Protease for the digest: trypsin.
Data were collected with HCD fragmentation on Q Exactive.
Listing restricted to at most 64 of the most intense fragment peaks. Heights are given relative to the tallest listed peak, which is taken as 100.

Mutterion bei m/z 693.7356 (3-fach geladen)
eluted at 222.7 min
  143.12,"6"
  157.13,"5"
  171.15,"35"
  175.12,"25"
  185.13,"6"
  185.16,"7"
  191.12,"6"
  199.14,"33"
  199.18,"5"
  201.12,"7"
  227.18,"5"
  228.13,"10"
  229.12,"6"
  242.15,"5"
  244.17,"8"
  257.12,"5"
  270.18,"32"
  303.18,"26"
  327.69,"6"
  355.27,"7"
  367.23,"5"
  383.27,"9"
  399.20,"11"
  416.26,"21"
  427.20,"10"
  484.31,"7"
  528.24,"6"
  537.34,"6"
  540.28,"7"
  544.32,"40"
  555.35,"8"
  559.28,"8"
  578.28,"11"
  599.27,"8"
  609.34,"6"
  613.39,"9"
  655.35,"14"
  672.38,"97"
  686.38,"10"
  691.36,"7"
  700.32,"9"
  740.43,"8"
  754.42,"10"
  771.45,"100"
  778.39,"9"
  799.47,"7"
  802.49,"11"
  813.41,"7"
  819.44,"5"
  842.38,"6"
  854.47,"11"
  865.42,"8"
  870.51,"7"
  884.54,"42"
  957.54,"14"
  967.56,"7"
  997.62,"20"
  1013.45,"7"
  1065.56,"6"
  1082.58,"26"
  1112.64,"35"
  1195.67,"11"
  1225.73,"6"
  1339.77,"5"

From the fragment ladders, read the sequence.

A precursor at m/z 693.7356 with charge 3+ means a neutral mass of 2078.185 Da.

From the C-terminus, the y series, with water plus one proton (19.018) as its origin:
y1 175.12: +156.10 = R
y2 303.18: +128.06 = Q
y3 416.26: +113.08 = L/I
y4 544.32: +128.06 = Q
y5 672.38: +128.06 = Q
y6 771.45: +99.07 = V
y7 884.54: +113.09 = L/I
y8 997.62: +113.08 = L/I
y9 1112.64: +115.02 = D
y10 1225.73: +113.09 = L/I
y11 1339.77: +114.04 = N
The gap from the last y ion to the whole peptide (MH+) is 739.42, which corresponds to a gap, left open

b ladder as read from the N-terminus, with a proton (1.007) as the base:
b2 199.14: +198.13 = tentatively V + V
b3 270.18: +71.04 = A
b4 383.27: +113.09 = L/I
b5 484.31: +101.04 = T
b6 555.35: +71.04 = A
b8 740.43: +185.08 = maybe A + N, or G + Q; order not shown
b9 854.47: +114.04 = N
b10 967.56: +113.09 = L/I
b11 1082.58: +115.02 = D
b12 1195.67: +113.09 = L/I

Partial sequence: <198.13>ALTA<185.08>NLDLLVQQLQR. L stands for leucine or isoleucine, which have the same mass.

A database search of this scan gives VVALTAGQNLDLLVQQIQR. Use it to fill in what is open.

VV accounts for the 198.13 gap (calc. 198.137).
GQ accounts for the 185.08 gap (calc. 185.080).
The peptide's calculated mass is 2078.185 Da.

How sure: 0.99
Peak identities: int. AL-28 = 157.13; a2 = 171.15; y1 = 175.12; int. AL = 185.13; b2 = 199.14; int. LL-28 = 199.18; int. LD-28 = 201.12; int. LL = 227.18; int. NL = 228.13; int. LD = 229.12; int. QI = 242.15; int. QQ = 257.12; b3 = 270.18; y2 = 303.18; a4 = 355.27; b4 = 383.27; y3 = 416.26; b5 = 484.31; b6-18 = 537.34; y4 = 544.32; b6 = 555.35; y5-17 = 655.35; y5 = 672.38; b8 = 740.43; y6-17 = 754.42; y6 = 771.45; b9 = 854.47; y7 = 884.54; b10 = 967.56; y8 = 997.62; b11-17 = 1065.56; b11 = 1082.58; y9 = 1112.64; b12 = 1195.67; y10 = 1225.73; y11 = 1339.77